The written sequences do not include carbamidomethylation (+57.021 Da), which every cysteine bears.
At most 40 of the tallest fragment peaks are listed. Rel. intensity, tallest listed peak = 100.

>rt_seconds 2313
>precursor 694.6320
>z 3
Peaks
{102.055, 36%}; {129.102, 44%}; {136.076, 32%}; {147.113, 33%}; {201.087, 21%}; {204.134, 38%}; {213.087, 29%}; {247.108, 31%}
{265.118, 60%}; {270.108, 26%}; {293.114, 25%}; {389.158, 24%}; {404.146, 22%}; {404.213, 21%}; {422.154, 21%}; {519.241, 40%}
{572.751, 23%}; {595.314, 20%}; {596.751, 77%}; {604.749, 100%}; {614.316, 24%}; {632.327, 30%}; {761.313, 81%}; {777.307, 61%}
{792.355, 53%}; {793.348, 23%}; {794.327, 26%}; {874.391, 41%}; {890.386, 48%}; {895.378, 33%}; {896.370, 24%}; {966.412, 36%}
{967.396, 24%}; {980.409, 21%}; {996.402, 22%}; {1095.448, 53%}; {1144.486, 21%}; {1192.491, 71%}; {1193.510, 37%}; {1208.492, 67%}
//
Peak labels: y1 (147.113), y2 (204.134), y4 (404.213), y5 (519.241), y6 (632.327), y7 (792.355), y9 (980.409), y10 (1095.448), y11 (1192.491), y11(2+) (596.751), b6 (777.307), b6(2+) (389.158), b7 (890.386), y1-H2O (129.102), y6-H2O (614.316), b2-CH4SO (213.087), int PDG (270.108), immonium E (102.055)
Top candidate: M(+15.99)EKDEQIPDGMCIDAEGK (confidence 95%)
Molecular formula: C83H136N22O34S3
Calculated monoisotopic mass: 2080.8751 Da
Precursor error: -0.5 ppm
Cleavages seen: 10 of 17
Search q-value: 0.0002
Organism: Mus musculus
Residues the ladder does not order: M1-Q6, G10-M11, A15-E16

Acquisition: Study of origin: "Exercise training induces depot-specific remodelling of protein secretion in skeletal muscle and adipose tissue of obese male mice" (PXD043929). Derived from Mus musculus. The study asks how exercise training changes the proteins secreted by skeletal muscle and adipose tissue in obese male mice. Explants of extensor digitorum longus and soleus muscle, visceral and subcutaneous fat from sedentary and exercise-trained obese mice were incubated in serum-free medium, and the conditioned medium was analysed by proteomics. Sample conditions: material: visceral (epididymal) adipose tissue explant secretome; treatment: exercise training; health: obese; medium: EX-CELL 325 PF CHO serum-free medium. Digestion of the proteins employed trypsin.